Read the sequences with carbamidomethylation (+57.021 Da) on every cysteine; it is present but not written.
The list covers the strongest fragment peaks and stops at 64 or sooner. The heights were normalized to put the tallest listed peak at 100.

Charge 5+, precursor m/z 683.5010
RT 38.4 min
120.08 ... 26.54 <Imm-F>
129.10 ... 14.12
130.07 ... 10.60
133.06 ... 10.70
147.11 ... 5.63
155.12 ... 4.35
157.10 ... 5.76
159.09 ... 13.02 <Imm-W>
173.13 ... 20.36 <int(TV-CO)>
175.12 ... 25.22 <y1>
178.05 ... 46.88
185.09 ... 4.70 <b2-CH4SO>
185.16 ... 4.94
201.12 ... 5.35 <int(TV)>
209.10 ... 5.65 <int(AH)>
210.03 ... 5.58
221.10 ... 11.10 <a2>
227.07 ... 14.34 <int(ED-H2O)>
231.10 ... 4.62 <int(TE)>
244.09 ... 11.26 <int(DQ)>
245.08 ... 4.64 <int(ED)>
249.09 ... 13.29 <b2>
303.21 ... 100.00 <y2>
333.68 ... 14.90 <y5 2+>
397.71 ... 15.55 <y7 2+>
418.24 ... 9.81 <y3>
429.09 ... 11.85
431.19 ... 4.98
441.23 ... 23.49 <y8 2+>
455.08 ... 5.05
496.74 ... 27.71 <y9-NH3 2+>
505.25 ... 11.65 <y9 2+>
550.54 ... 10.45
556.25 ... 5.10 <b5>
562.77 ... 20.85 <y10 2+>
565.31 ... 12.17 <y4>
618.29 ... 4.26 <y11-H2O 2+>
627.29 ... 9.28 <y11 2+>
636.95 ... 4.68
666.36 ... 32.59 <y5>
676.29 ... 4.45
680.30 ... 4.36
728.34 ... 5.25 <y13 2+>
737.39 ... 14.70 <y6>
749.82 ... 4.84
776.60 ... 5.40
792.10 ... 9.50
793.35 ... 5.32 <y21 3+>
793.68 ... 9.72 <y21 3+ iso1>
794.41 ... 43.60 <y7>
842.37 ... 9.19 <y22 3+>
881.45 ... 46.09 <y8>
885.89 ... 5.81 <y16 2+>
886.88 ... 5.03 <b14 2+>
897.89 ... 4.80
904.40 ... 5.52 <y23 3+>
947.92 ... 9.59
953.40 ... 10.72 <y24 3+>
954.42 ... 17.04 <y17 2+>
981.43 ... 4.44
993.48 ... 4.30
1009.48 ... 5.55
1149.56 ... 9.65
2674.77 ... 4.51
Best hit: M[Oxidation]TVAHM[Oxidation]WFDNQIHEADTTEDQSGATFDKR
Assignment confidence: 98%
Chemical formula: C144H213N41O52S2
Calculated monoisotopic mass: 3412.4725 Da
Matched intensity: 74%
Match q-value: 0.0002
Precursor neutral mass: 3412.469 Da

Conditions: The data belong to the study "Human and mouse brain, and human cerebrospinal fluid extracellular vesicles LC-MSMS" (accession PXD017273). Species in the dataset: Homo sapiens and Mus musculus. The study develops and quality-controls protocols for separating extracellular vesicles from human and mouse brain tissue and from human cerebrospinal fluid, characterising them biophysically and by proteomics. This deposited run covers the proteome of extracellular vesicles isolated from human cerebrospinal fluid. Sample conditions: material: cerebrospinal fluid extracellular vesicles; extract: phosphatidylserine affinity capture (MagCapture), in-gel digestion. Proteolysis: trypsin. Recorded with HCD fragmentation (instrument: Q Exactive HF).